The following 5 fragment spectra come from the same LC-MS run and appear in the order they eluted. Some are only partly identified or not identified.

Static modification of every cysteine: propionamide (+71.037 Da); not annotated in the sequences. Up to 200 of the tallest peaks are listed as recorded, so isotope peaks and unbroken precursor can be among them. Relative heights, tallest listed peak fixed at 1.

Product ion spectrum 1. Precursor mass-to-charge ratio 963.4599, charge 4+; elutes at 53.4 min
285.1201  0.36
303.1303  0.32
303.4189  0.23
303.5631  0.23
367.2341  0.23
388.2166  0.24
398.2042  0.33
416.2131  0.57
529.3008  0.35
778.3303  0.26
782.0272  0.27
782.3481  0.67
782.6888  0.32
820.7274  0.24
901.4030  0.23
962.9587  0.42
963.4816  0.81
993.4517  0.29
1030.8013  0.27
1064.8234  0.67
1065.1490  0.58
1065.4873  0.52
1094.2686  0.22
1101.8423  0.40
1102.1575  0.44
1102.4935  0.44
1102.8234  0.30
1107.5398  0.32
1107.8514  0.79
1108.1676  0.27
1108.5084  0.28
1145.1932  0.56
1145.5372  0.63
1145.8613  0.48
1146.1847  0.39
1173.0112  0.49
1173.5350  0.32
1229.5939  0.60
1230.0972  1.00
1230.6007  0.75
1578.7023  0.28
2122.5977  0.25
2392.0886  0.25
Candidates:
- SGSALLQSQSSTEDPKDEPAELKQDSEDLATQSAASK selected as M+2 [55%]
Peak labels: 285.1201 b4-H2O, 303.1303 b4, 388.2166 a5, 398.2042 b5-H2O, 416.2131 b5, 529.3008 b6, 962.9587 parent++++, 1064.8234 y30+++, 1065.1490 y30+++ 13C, 1065.4873 y30+++ 13C2, 1145.1932 y32+++, 1145.5372 y32+++ 13C, 1229.5939 y23++, 1230.0972 y23++ 13C, 1230.6007 y23++ 13C2

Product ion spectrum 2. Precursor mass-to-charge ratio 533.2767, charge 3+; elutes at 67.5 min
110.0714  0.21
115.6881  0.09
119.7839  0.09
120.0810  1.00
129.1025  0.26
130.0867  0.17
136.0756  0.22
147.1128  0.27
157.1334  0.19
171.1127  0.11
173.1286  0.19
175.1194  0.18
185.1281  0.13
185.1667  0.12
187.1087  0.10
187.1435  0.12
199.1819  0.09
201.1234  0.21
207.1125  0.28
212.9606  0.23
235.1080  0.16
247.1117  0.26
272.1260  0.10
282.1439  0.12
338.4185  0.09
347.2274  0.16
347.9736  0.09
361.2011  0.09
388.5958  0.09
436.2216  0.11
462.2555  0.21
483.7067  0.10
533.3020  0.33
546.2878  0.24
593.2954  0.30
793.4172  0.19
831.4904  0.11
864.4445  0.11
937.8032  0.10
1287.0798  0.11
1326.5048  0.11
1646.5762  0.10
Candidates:
- FSSPTTIATVMN(+0.98)LSK [99%]
Elemental formula: C70H116N16O24S
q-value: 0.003
Order not fixed by the main ion series: F1-S2, S3-I7, T9-V10, L13-S14
Peak labels: 120.0810 F immonium, 129.1025 y1-H2O, 130.0867 y1-NH3, 147.1128 y1, 207.1125 a2, 235.1080 b2, 272.1260 internal SSP, 347.2274 y3, 462.2555 y4, 593.2954 y5, 793.4172 y7, 864.4445 y8

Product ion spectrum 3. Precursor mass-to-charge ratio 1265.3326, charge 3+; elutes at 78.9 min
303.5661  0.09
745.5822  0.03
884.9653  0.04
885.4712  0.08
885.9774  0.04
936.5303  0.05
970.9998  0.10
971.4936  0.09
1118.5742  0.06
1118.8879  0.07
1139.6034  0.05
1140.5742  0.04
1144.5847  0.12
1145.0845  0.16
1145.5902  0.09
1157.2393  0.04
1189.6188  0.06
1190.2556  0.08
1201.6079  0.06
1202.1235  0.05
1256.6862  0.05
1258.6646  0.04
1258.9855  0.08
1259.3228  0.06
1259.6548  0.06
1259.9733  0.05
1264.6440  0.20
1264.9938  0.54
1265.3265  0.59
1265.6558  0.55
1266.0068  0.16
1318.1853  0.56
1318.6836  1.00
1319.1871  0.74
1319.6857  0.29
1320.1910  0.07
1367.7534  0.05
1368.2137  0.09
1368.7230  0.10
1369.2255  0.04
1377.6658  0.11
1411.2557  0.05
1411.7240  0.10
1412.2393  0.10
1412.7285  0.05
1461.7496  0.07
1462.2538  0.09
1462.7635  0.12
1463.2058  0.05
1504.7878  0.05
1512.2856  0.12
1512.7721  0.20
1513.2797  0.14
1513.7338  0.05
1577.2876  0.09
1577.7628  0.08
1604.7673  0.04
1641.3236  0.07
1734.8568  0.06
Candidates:
- ILVDAQETTSVPHIYAIGDVAEGRPELTPTAIMAGR selected as M+2 [60%]
Peak labels: 884.9653 y17++, 885.4712 y17++ 13C, 885.9774 y17++ 13C2, 970.9998 y19++, 971.4936 y19++ 13C, 1139.6034 b11-H2O, 1140.5742 b11-NH3, 1144.5847 y22++, 1145.0845 y22++ 13C, 1145.5902 y22++ 13C2, 1256.6862 y12, 1258.6646 parent-H2O+++, 1318.1853 y25++, 1318.6836 y25++ 13C, 1319.1871 y25++ 13C2, 1319.6857 y25++ 13C3, 1411.2557 y27++, 1461.7496 y28++, 1462.2538 y28++ 13C, 1462.7635 y28++ 13C2, 1504.7878 b14, 1512.2856 y29++

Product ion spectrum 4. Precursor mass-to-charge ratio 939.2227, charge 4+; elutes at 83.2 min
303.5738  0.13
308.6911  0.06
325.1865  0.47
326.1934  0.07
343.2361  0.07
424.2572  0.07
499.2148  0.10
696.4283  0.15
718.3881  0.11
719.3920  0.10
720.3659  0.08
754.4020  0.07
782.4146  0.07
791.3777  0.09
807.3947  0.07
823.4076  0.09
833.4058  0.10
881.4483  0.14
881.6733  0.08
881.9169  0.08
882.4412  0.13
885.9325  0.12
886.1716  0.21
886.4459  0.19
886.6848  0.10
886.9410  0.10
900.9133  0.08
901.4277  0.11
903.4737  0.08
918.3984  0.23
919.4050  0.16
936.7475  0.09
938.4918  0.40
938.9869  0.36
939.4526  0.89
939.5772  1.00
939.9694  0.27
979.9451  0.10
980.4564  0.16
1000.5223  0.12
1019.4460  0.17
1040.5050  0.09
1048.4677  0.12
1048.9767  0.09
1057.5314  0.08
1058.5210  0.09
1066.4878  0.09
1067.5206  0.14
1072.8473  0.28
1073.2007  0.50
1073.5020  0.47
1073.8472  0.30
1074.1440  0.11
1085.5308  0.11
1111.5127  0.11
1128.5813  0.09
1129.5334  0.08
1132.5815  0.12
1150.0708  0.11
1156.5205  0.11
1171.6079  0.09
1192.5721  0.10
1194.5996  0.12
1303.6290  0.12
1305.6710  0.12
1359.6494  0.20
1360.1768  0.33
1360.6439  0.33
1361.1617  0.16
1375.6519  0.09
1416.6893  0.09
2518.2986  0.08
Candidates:
- VIPNLPSEGQPALVEIHSMETLLQHTPEQEEMR selected as M+1 [90%]
Elemental formula: C162H262N44O54S2
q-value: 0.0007
Order not fixed by the main ion series: V1-I2, P3-N4, S7-Q10, A12-I16, S18-Q24, P27-R33
Peak labels: 424.2572 b4, 885.9325 y31++++, 918.3984 y7, 919.4050 y7 13C, 979.9451 y16++, 1019.4460 y8, 1040.5050 y27+++, 1048.4677 y17++, 1048.9767 y17++ 13C, 1072.8473 y28+++, 1132.5815 b11, 1156.5205 y9, 1359.6494 y23++

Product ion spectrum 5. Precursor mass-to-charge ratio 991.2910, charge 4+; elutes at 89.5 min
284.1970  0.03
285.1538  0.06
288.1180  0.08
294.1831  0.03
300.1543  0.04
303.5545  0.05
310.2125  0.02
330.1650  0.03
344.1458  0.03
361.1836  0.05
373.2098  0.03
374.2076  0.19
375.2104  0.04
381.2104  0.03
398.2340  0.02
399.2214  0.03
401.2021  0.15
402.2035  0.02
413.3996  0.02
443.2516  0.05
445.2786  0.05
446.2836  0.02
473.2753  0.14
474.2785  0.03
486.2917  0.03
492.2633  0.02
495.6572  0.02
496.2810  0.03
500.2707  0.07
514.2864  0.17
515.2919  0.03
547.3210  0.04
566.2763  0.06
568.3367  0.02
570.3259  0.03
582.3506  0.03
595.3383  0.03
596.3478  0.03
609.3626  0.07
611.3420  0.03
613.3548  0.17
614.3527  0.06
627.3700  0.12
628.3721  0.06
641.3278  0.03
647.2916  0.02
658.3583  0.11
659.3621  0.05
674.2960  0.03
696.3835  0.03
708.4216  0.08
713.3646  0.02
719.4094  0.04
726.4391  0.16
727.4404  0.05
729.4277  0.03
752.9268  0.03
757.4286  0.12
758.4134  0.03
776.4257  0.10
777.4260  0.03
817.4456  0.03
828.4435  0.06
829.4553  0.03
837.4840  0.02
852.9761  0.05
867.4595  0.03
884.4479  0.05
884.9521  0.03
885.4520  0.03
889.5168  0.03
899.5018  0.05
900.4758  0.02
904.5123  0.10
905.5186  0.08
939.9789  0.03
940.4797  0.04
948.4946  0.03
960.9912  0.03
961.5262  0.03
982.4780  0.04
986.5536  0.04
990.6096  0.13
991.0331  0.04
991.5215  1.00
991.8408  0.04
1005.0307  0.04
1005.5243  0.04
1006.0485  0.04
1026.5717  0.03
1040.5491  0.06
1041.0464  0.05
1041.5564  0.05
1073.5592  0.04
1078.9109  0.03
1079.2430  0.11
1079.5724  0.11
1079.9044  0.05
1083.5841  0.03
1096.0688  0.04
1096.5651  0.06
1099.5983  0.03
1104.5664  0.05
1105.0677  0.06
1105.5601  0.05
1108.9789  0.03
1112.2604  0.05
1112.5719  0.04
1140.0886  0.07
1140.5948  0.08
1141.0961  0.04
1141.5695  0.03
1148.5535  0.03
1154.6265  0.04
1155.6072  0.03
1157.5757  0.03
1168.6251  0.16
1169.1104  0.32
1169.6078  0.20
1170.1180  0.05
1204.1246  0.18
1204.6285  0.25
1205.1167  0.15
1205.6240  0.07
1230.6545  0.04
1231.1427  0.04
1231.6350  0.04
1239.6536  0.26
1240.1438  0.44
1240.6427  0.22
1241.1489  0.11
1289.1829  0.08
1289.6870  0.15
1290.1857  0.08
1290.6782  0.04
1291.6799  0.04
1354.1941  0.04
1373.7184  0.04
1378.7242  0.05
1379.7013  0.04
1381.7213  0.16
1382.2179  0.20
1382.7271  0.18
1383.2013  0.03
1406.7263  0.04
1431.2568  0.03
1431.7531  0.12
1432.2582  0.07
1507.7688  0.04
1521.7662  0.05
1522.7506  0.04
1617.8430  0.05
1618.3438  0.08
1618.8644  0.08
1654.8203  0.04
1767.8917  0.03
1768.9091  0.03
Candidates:
- ILTDALVPYLVGQVAAGAQALQLFESHAGHLGPQLFSK selected as M+2 [99%]
Elemental formula: C183H287N47O51
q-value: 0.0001
Order not fixed by the main ion series: I1-D4, P8-Y9, G12-Q13, S26-H27, P33-L35, F36-K38
Peak labels: 284.1970 internal ALV, 285.1538 internal VGQ, 288.1180 internal TDA, 300.1543 internal DAL, 310.2125 b3-H2O, 330.1650 internal LTD, 374.2076 internal PYL, 375.2104 internal PYL 13C, 381.2104 y3, 399.2214 internal DALV, 401.2021 internal LTDA, 402.2035 internal LTDA 13C, 443.2516 b4, 473.2753 internal LVPY, 474.2785 internal LVPY 13C, 486.2917 a5, 496.2810 b5-H2O, 514.2864 b5, 515.2919 b5 13C, 609.3626 b6-H2O, 627.3700 b6, 628.3721 b6 13C, 658.3583 internal PYLVGQ, 659.3621 internal PYLVGQ 13C, 708.4216 b7-H2O, 719.4094 y6, 726.4391 b7, 727.4404 b7 13C, 758.4134 y7-H2O, 776.4257 y7, 777.4260 y7 13C, 884.4479 y16++, 884.9521 y16++ 13C, 885.4520 y16++ 13C2, 889.5168 y8, 939.9789 y17-NH3++, 940.4797 y17-NH3++ 13C, 948.4946 y17++, 986.5536 b9, 1005.0307 y18++, 1005.5243 y18++ 13C, 1026.5717 y9, 1040.5491 y19++, 1041.0464 y19++ 13C, 1041.5564 y19++ 13C2, 1078.9109 y31+++, 1079.2430 y31+++ 13C, 1079.5724 y31+++ 13C2, 1079.9044 y31+++ 13C3, 1083.5841 y10, 1096.0688 y20-NH3++, 1096.5651 y20-NH3++ 13C, 1104.5664 y20++, 1105.0677 y20++ 13C, 1105.5601 y20++ 13C2, 1140.0886 y21++, 1140.5948 y21++ 13C, 1141.0961 y21++ 13C2, 1154.6265 y11, 1168.6251 y22++, 1204.1246 y23++, 1204.6285 y23++ 13C, 1230.6545 y24-H2O++, 1239.6536 y24++, 1289.1829 y25++, 1289.6870 y25++ 13C, 1290.1857 y25++ 13C2, 1290.6782 y25++ 13C3, 1378.7242 y13, 1381.7213 y27++, 1382.2179 y27++ 13C, 1382.7271 y27++ 13C2, 1431.2568 y28++, 1431.7531 y28++ 13C, 1432.2582 y28++ 13C2, 1507.7688 y14, 1617.8430 y31++, 1618.3438 y31++ 13C, 1654.8203 y15, 1767.8917 y16, 1768.9091 y16 13C

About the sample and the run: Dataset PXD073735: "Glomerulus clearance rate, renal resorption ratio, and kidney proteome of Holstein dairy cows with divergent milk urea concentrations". The sample derives from Bos taurus. Proteolysis was carried out with trypsin. Instrument used: Q Exactive HF.